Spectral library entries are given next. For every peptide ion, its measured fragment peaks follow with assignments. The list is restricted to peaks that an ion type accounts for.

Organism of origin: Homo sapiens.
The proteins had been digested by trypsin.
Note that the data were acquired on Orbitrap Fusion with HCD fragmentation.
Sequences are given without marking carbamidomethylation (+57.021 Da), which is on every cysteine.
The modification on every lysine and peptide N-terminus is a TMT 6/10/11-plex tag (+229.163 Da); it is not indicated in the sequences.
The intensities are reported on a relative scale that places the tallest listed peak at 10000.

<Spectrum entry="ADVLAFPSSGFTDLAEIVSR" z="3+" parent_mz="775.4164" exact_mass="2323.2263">
<mz>120.081 157.097 175.118 185.092 230.170 245.126 262.151 361.219 416.233 474.304 487.308 515.302 603.346 628.389 674.383 699.424 739.879 787.468 818.498 846.492 902.493 1003.544 1174.622 1207.629 1294.661 1381.697 1460.740 1478.749</mz>
<abundance>4772 637 896 454 2002 448 902 545 1242 676 989 2181 814 4103 1767 10000 464 2316 1253 7034 2055 3222 929 1864 1438 1676 475 2178</abundance>
<annotation>"imm. F" "int PS-28" "y1" "int PS" "intact tag" "y2-17" "y2" "y3" "b2" "y4" "a3" "b3" "y5" "b4" "y6" "b5" "y14(2+)" "y7" "a6" "b6" "y8" "y9" "b10" "y11" "y12" "y13" "y14-18" "y14"</annotation>
</Spectrum>
Confidence in the match: secure

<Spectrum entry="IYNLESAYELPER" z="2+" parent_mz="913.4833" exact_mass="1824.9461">
<mz>136.076 175.119 227.103 230.170 286.150 315.259 343.254 384.187 401.214 506.319 514.298 620.359 643.341 733.448 806.405 862.487 904.969 905.471 949.515 964.473 1020.556 1093.512 1183.618 1206.602 1312.662 1320.645 1425.748 1483.706</mz>
<abundance>2253 7460 1991 10000 1444 4798 5012 3317 2228 2092 5301 3273 1109 2141 1556 3335 1978 2606 1474 2943 2860 2615 1620 1852 4348 2606 2379 6143</abundance>
<annotation>"imm. Y" "y1" "int PE" "intact tag" "y2-18" "a1" "b1" "y3-17" "y3" "b2" "y4" "b3" "y5" "b4" "y6" "b5" "precursor-17(2+)" "precursor-17(2+) iso1" "b6" "y8" "b7" "y9" "b8" "y10" "b9" "y11" "b10" "y12"</annotation>
</Spectrum>
Confidence in the match: secure

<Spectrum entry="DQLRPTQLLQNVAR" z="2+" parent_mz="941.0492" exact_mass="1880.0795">
<mz>175.119 230.170 345.196 700.416 704.922 705.419 711.916 725.414 742.439 760.442 760.941 818.469 853.985 932.043 932.536 1139.655 1678.972 1706.975</mz>
<abundance>1912 1540 440 526 407 694 487 727 642 429 453 782 749 1566 10000 1953 420 1121</abundance>
<annotation>"y1" "intact tag" "b1" "y6" "y12(2+)" "y12(2+) iso1" "b10(2+)" "b4-17" "b4" "y13-17(2+)" "y13-17(2+) iso1" "b12(2+)" "b13(2+)" "precursor-18(2+)" "precursor-17(2+)" "y10" "a13" "b13"</annotation>
</Spectrum>
Confidence in the match: secure

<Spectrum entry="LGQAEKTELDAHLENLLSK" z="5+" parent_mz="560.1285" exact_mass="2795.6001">
<mz>102.055 110.071 230.170 232.157 343.254 357.177 376.275 463.308 528.334 543.340 558.386 576.391 584.661 622.355 658.388 665.370 703.384 741.079 772.440 805.953 807.959 876.489</mz>
<abundance>219 1461 1001 286 515 242 2145 10000 390 345 270 1016 1763 880 319 2769 4863 1262 2690 431 3398 898</abundance>
<annotation>"imm. E" "imm. H" "intact tag" "y2(2+)" "b1" "int LEN" "y1" "y2" "b3" "b6(2+)" "y3-18" "y3" "b12(3+)" "b13(3+)" "b8(2+)" "b14(3+)" "b15(3+)" "b16(3+)" "b10(2+)" "y12(2+)" "b11(2+)" "b12(2+)"</annotation>
</Spectrum>
Confidence in the match: secure

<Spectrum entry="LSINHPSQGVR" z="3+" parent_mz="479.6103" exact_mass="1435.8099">
<mz>101.071 110.071 157.097 158.092 175.119 185.092 230.170 315.258 322.179 331.209 343.254 397.740 430.286 459.267 473.935 515.374 525.360 543.371 546.299 625.342 626.326 629.419 643.352 657.413 766.478 777.447 780.414 794.473</mz>
<abundance>325 8052 349 469 1486 335 2498 374 2194 406 813 623 1598 782 730 541 282 2063 3301 442 460 1030 10000 8208 772 889 479 1017</abundance>
<annotation>"imm. Q" "imm. H" "int GV" "y1-17" "y1" "int PS" "intact tag" "a1" "y6(2+)" "y3" "b1" "b5(2+)" "b2" "y4" "precursor-17(3+)" "a3" "b3-18" "b3" "y5" "y6-18" "y6-17" "a4" "y6" "b4" "a5" "b5-17" "y7" "b5"</annotation>
</Spectrum>
Confidence in the match: secure

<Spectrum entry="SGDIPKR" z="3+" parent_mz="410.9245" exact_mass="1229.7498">
<mz>112.087 158.092 175.119 230.170 306.705 315.218 317.202 363.248 371.760 374.223 455.317 489.250 515.348 528.823 568.402 602.335 612.403 629.429</mz>
<abundance>338 458 2986 2246 799 734 281 247 8247 576 338 10000 335 619 211 882 1820 238</abundance>
<annotation>"imm. R-17" "y1-17" "y1" "intact tag" "y3-17(2+)" "y3(2+)" "b1" "y4-17(2+)" "y4(2+)" "b2" "int PK" "b3" "y2-17" "b6(2+)" "int IPK" "b4" "y3-17" "y3"</annotation>
</Spectrum>
Confidence in the match: probable